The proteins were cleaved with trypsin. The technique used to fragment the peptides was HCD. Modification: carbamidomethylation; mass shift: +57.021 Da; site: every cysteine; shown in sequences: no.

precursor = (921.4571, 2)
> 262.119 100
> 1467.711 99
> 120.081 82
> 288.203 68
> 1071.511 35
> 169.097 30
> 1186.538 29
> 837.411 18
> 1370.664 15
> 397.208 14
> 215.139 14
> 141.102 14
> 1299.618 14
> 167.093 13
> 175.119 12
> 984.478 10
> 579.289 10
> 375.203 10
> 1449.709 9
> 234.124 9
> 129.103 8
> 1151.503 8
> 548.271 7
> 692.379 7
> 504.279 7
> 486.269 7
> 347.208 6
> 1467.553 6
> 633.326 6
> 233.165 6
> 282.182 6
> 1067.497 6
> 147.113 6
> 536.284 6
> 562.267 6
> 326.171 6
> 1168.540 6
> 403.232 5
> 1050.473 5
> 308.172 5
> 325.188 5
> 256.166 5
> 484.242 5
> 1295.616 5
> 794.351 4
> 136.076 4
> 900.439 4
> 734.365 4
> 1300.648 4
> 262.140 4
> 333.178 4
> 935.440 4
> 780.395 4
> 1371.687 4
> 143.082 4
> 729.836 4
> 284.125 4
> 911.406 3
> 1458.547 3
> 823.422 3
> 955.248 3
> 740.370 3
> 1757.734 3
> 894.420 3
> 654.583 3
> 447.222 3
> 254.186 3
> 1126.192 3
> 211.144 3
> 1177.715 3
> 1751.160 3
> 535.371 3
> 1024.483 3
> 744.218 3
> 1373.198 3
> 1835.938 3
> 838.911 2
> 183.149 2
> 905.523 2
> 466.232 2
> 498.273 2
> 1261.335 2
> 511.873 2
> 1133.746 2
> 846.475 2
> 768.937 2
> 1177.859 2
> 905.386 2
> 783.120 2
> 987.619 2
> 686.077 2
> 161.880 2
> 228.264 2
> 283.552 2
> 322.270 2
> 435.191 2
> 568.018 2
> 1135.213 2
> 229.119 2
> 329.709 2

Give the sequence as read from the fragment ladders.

From precursor m/z 921.4571 and charge 2+, the neutral mass comes to 1840.900 Da.

y series from the C-terminal end, starting value H2O + H+ (19.018):
y1 175.119: +156.101 = R
y2 288.203: +113.084 = L/I
y3 403.232: +115.029 = D
y4 504.279: +101.047 = T
y5 633.326: +129.047 = E
y6 780.395: +147.069 = F
y7 837.411: +57.016 = G
y8 984.478: +147.067 = F
y9 1071.511: +87.033 = S
y10 1186.538: +115.027 = D
y11 1299.618: +113.080 = L/I
y12 1370.664: +71.046 = A
y13 1467.711: +97.047 = P
Intact peptide (MH+) less the final y ion: 374.20 = an unassigned stretch

b series | from N-terminus | start H+ (1.007):
b2 262.119: +261.112 = maybe F + N; order not shown
b3 375.203: +113.084 = L/I

These singly charged ions give only part of the sequence: (261.112 Da)LPALDSFGFETDLR. Leu and Ile weigh the same, so both are written L.

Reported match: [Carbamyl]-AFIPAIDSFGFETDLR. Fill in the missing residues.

261.112: [Carbamyl]-AF, 261.111 by calculation
Total: 1840.900 Da calculated, 1840.900 Da from the precursor.

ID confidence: 0.99
Matched peaks:
- immonium F, 120.081
- internal-PA-CO, 141.102
- internal-PA, 169.097
- y(1), 175.119
- internal-IP-CO, 183.149
- internal-IP, 211.144
- internal-ID, 229.119
- a(2), 234.124
- b(2), 262.119
- internal-IPA, 282.182
- y(2), 288.203
- a(3), 347.208
- b(3), 375.203
- internal-PAID, 397.208
- y(3), 403.232
- internal-GFET, 435.191
- internal-PAIDS, 484.242
- y(4)-H2O, 486.269
- y(4), 504.279
- y(5), 633.326
- y(13)++, 734.365
- y(6), 780.395
- y(7), 837.411
- y(8), 984.478
- y(9), 1071.511
- y(10), 1186.538
- y(11), 1299.618
- y(12), 1370.664
- y(13)-H2O, 1449.709
- y(13), 1467.711